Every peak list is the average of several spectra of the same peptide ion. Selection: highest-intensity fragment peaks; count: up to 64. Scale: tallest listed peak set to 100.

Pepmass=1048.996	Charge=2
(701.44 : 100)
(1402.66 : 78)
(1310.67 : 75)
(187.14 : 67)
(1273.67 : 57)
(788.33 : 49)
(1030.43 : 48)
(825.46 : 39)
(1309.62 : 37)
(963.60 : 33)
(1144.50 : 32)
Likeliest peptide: ATGEEYHELLEEFMTAVK [weak, 60%]
Explained peaks: 701.44 -> b12^2 | 788.33 -> b7 | 825.46 -> y7 | 1030.43 -> b9 | 1309.62 -> y11

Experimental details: The biological material was derived from Zea mays. MS/MS fragmentation: HCD. MS2 resolution: low (0.5 m/z tolerance).